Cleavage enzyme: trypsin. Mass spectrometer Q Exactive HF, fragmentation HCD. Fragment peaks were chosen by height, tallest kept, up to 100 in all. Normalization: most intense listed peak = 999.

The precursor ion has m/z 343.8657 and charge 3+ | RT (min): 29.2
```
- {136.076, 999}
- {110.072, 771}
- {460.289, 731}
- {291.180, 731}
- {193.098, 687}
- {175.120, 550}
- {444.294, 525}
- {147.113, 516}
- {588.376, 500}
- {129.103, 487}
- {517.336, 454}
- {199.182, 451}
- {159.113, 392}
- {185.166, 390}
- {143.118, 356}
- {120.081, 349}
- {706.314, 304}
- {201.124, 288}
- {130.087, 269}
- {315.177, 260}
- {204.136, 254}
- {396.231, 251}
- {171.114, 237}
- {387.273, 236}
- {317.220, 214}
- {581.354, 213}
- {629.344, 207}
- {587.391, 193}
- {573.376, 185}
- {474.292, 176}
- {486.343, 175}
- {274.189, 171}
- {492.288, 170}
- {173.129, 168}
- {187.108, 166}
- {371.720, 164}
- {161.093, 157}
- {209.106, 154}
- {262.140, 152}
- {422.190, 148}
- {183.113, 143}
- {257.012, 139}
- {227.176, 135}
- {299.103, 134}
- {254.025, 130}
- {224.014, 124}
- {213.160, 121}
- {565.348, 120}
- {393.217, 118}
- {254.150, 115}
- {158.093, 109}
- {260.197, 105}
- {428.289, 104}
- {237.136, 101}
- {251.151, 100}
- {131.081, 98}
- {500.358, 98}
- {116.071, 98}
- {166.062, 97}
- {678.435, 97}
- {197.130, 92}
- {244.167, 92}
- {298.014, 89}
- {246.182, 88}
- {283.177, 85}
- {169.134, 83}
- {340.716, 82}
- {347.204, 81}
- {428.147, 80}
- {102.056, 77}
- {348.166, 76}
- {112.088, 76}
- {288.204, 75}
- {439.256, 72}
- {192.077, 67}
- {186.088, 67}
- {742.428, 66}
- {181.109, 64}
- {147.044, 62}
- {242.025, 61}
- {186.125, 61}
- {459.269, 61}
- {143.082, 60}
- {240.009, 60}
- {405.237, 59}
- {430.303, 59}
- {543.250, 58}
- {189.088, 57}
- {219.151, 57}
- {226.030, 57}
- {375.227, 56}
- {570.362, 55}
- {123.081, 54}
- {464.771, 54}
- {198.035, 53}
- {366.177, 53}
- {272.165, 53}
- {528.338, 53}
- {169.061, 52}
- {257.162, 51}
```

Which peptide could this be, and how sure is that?
TSVLHVM[+15.9949]VK
P(correct): 0.99
Other contenders: n/a

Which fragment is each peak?
immonium H 110.072
y1-H2O 129.103
y1-NH3 130.087
y1 147.113
a2 161.093
b2 189.088
y2 246.182
y5-CH4SO++ 283.177
y5++ 315.177
y6++ 371.720
y3 393.217
y4-CH4SO 428.289
y8++ 464.771
y4 492.288
y5-CH4SO 565.348
y5 629.344
y6-CH4SO 678.435
y6 742.428
Apparently also in the isolation window: VASLLGK [z=2] - b2 171.114, y2 204.136, y3 317.220, y4 430.303, y5 517.336, y6 588.376